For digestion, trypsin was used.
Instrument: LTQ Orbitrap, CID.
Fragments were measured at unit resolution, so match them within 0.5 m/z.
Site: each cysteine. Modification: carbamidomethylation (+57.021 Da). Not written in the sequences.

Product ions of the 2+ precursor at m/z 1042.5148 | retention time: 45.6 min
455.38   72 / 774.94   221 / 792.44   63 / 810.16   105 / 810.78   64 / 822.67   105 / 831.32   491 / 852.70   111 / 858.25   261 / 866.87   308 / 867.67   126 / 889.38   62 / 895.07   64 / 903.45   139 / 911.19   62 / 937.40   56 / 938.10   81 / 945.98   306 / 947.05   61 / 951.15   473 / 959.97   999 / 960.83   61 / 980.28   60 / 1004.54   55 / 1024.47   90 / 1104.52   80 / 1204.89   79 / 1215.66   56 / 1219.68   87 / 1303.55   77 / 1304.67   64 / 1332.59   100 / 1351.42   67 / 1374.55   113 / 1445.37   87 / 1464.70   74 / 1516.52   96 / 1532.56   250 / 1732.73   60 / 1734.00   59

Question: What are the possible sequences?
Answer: LPSGGGVAAAAQHSQSLEAWF (secure, 99%)

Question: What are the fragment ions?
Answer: 831.32: b18++ | 866.87: b19++ | 937.40: y19++ | 951.15: b20-H2O++ | 959.97: b20++ | 980.28: b12 | 1104.52: y9 | 1215.66: y10-NH3 | 1303.55: y11 | 1332.59: b15 | 1374.55: y12 | 1445.37: y13 | 1516.52: y14 | 1532.56: b17 | 1732.73: b19

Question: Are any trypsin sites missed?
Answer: No missed sites.

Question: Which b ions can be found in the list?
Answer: b12, b15, b17, b18, b19 and b20.

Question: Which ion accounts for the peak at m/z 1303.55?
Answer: The identity of the m/z 1303.55 peak is y11: the last 11 residues (AQHSQSLEAWF), charge 1+.